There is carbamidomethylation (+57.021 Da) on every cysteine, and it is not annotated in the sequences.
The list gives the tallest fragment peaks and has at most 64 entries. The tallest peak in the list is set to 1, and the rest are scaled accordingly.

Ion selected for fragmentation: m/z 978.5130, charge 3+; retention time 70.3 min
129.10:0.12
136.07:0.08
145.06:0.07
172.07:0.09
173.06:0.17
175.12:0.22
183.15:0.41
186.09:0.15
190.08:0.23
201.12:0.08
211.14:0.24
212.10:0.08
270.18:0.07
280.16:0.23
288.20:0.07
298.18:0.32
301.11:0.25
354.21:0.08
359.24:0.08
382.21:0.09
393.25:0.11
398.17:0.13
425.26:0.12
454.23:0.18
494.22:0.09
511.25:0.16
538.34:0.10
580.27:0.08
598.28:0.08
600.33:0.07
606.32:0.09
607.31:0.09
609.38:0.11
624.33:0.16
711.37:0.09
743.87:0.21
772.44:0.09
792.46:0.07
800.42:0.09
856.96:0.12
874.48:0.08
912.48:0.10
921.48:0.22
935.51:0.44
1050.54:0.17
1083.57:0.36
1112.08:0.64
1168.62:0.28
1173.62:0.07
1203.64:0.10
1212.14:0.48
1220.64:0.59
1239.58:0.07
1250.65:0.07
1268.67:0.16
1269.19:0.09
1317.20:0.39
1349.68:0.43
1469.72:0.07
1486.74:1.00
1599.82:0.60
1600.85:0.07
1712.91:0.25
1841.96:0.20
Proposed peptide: DGQPLSLGPNIEIIHEGLDYYALHIR (0.99)
PTMs: none
Formula: C133H205N35O40
Calculated monoisotopic mass: 2932.5083 Da
Cleavages seen: 21 of 25
Protein's organism: Homo sapiens
Residues the ladder does not order: D1-G2, P9-I11, G17-L18
Explained peaks:
| m/z | ion |
|---|---|
| 136.07 | imm Y |
| 145.06 | a2 |
| 173.06 | b2 |
| 175.12 | y1 |
| 183.15 | internal PL-CO |
| 186.09 | internal GQ |
| 201.12 | internal LS |
| 211.14 | internal PL |
| 212.10 | internal PN |
| 280.16 | internal PLS-H2O |
| 288.20 | y2 |
| 298.18 | internal PLS |
| 301.11 | b3 |
| 382.21 | internal LGPN |
| 398.17 | b4 |
| 425.26 | y3 |
| 454.23 | internal PNIE |
| 494.22 | b5-NH3 |
| 511.25 | b5 |
| 538.34 | y4 |
| 580.27 | b6-H2O |
| 598.28 | b6 |
| 609.38 | y5 |
| 711.37 | b7 |
| 743.87 | y12^2+ |
| 772.44 | y6 |
| 800.42 | y13^2+ |
| 856.96 | y14^2+ |
| 912.48 | y15-H2O^2+ |
| 921.48 | y15^2+ |
| 935.51 | y7 |
| 1050.54 | y8 |
| 1083.57 | y18^2+ |
| 1112.08 | y19^2+ |
| 1168.62 | y20^2+ |
| 1212.14 | y21^2+ |
| 1220.64 | y10 |
| 1268.67 | y22^2+ |
| 1317.20 | y23^2+ |
| 1349.68 | y11 |
| 1469.72 | y12-NH3 |
| 1486.74 | y12 |
| 1599.82 | y13 |
| 1712.91 | y14 |
| 1841.96 | y15 |

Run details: The biological source of the sample is Homo sapiens. Recorded for this sample: clinical group: histologically normal; time: fetal; material: heart; extract: basic reversed-phase peptide fractionation; method: basic reversed-phase fractionation, LTQ Orbitrap Elite; fraction: 26. The digestion used trypsin. The experiment used HCD for fragmentation.